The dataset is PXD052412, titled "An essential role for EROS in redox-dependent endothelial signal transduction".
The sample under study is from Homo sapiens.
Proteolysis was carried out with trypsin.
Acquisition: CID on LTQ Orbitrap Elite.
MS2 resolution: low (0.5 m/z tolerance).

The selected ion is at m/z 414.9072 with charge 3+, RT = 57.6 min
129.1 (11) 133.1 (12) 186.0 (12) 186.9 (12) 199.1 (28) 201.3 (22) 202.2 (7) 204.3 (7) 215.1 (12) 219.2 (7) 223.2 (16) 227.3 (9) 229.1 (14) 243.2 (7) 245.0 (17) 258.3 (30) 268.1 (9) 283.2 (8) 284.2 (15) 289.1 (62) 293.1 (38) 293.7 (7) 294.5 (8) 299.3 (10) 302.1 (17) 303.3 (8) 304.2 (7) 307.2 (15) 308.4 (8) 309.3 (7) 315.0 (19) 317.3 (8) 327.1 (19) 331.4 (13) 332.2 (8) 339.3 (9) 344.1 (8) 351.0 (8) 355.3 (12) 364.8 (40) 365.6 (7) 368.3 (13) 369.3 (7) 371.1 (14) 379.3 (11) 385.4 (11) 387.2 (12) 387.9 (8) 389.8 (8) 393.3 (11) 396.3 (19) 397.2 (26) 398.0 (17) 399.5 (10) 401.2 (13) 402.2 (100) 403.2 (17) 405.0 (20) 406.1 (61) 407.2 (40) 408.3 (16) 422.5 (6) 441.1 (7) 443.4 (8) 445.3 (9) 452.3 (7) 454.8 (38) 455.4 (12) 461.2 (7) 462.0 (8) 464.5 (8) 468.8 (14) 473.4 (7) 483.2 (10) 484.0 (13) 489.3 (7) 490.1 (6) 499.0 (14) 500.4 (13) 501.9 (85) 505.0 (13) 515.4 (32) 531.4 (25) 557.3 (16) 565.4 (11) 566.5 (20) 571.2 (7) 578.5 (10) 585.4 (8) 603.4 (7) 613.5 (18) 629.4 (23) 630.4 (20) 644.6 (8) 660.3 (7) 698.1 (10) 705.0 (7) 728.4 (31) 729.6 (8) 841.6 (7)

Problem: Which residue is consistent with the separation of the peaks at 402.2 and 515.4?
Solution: Observed 113.2, residue mass 113.1, matched to leucine or isoleucine (L/I).

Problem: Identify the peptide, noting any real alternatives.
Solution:
#1 LSKANVDISAPK, probability 98%

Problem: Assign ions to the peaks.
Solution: y4 at 402.2; y5 +I at 515.4; y8 2+ +NVD at 422.5; y11 2+ +SKA at 565.4; b6 at 613.5; b7 +D at 728.4; b7 2+ at 364.8; b8 +I at 841.6; b10 2+ +SA at 500.4; y4 isotope at 403.2

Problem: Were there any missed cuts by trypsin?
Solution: 1, after K3.

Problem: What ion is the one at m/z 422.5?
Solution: The peak at m/z 422.5 is y8 2+: the last 8 residues (NVDISAPK), charge 2+.